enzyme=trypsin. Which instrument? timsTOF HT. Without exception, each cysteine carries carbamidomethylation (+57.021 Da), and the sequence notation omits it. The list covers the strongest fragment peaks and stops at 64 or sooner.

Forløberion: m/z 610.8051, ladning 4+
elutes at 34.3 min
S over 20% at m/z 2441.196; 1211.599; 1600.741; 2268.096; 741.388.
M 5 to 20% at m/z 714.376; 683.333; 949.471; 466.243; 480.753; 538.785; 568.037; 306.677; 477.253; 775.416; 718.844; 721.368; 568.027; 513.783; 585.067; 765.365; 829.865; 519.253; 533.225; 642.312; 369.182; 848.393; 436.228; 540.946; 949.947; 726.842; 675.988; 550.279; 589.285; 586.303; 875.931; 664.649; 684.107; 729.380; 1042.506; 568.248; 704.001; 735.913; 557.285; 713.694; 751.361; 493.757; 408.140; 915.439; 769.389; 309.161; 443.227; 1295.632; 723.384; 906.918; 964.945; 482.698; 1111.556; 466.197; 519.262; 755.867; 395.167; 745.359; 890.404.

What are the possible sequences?
TAENKFEALAAHDAMVESHGALK (firm, 99%)

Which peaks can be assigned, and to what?
306.677 [y6^2]; 395.167 [int AAHD]; 443.227 [int AENK]; 477.253 [y9-H2O^2]; 493.757 [b9-H2O^2]; 519.253 [int ENKF]; 540.946 [y16^3]; 683.333 [y13^2]; 704.001 [b20^3]; 713.694 [y20^3]; 718.844 [y14^2]; 723.384 [y7-H2O]; 726.842 [b14-NH3^2]; 741.388 [y7]; 765.365 [b22^3]; 1600.741 [b15]; 2268.096 [y21]